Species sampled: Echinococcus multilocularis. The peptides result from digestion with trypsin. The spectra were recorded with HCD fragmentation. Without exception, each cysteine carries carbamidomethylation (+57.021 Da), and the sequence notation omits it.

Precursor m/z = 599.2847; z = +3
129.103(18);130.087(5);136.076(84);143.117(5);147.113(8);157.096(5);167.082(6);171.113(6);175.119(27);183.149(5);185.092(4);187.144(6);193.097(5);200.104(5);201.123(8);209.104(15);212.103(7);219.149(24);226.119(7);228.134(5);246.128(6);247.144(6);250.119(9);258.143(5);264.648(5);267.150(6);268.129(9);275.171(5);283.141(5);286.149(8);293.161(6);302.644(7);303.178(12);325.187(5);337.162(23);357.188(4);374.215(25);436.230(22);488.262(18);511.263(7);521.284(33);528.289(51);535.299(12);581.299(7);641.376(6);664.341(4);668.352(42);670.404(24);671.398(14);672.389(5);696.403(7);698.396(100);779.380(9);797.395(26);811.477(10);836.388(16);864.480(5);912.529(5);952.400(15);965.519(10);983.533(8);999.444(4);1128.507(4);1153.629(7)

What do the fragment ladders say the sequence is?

The precursor appears at m/z 599.2847 with charge 3+; its neutral mass is 1794.832 Da.

y-ion series, C-terminus onward, starting at 19.018 (water plus a proton):
y1 175.119: +156.101 = R
y2 303.178: +128.059 = Q
y3 374.215: +71.037 = A
y4 521.284: +147.069 = F
y5 668.352: +147.068 = F
y6 797.395: +129.043 = E
From the last y ion to the whole peptide (MH+): 998.44 = a gap that this step does not resolve

b ions in order from the N-terminus, measured from a proton (1.007):
b2 209.104: +208.097 = a gap that could be A + H
b3 337.162: +128.058 = Q
b4 436.230: +99.068 = V
b5 535.299: +99.069 = V
b6 664.341: +129.042 = E
b8 836.388: +172.047 = a gap that could be D + G
b10 1128.507: +292.119 = a gap that could be E + Y

From b 836.388, y 797.395 and the neutral mass: 163.06 = Y

From these steps alone: [gap 208.097]QVVE[gap 172.047]YEFFAQR.

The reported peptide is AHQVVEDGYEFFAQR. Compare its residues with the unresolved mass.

208.097 Da is AH, whose residues add up to 208.096.
172.047 Da is DG, whose residues add up to 172.048.
Total: 1794.833 Da calculated, 1794.832 Da from the precursor.

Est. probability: 99%
Fragment ions: Imm-Y (136.076); y1 (175.119); internal AQ (200.104); b2 (209.104); internal QV (228.134); y2-17 (286.149); y2 (303.178); b3 (337.162); y3-17 (357.188); y3 (374.215); b4 (436.230); y4 (521.284); b5 (535.299); b6 (664.341); y5 (668.352); y6 (797.395); b8 (836.388); b10 (1128.507)